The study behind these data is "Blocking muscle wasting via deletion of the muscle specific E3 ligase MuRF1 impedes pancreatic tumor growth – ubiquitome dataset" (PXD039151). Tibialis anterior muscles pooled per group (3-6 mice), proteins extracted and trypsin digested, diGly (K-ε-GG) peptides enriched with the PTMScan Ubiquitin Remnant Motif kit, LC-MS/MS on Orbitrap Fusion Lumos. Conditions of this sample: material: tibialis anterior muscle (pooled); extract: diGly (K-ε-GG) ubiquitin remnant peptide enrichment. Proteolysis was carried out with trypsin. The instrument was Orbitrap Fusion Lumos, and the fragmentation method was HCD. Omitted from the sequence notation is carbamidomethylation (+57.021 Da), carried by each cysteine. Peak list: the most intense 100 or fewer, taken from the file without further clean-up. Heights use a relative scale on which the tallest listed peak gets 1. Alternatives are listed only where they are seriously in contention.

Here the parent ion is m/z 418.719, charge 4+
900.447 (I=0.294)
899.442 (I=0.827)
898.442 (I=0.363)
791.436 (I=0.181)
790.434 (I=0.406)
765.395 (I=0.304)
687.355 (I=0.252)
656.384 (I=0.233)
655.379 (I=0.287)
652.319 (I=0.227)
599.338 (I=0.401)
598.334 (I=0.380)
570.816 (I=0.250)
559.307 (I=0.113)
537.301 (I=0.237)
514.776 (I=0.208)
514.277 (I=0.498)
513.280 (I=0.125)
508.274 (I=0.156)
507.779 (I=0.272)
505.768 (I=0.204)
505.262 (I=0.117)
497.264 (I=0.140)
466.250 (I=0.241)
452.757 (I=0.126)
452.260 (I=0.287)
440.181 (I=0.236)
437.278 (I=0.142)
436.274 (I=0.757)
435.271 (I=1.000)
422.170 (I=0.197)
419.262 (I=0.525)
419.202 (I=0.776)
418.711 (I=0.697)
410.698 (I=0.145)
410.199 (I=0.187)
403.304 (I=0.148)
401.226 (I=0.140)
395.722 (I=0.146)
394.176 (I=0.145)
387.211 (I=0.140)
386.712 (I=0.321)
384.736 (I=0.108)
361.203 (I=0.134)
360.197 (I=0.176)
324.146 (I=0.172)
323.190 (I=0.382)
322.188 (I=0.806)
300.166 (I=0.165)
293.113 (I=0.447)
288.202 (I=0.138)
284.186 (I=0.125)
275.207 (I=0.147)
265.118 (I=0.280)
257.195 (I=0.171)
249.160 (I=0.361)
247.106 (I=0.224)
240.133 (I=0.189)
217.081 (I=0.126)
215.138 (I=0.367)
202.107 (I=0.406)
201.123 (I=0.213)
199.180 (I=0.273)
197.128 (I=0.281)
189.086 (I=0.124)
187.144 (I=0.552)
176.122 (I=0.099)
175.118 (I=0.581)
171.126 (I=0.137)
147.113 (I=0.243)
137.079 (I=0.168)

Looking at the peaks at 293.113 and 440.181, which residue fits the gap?
Between the peaks lies a gap of 147.068, matching phenylalanine (F), for which the residue mass is 147.068.

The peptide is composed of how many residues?
13 residues in total.

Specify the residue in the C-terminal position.
Lysine [K].

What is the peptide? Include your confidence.
EYFLSEIEEEKKK - very strong, 99%

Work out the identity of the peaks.
147.113 (y1) | 257.195 (y2-H2O) | 265.118 (a2) | 275.207 (y2) | 293.113 (b2) | 322.188 (y5-H2O^2+) | 386.712 (y6-H2O^2+) | 387.211 (y6-H2O^2+ iso1) | 395.722 (y6^2+) | 403.304 (y3) | 422.170 (b3-H2O) | 440.181 (b3) | 452.260 (y7^2+) | 507.779 (y8-H2O^2+) | 508.274 (y8-NH3^2+) | 790.434 (y6) | 791.436 (y6 iso1)
Likely interfering peptide: LLKGNEYIFR, charge 3, m/z 418.24; its peaks: 175.118 (y1) | 435.271 (y3) | 598.334 (y4) | 655.379 (b6) | 898.442 (y7)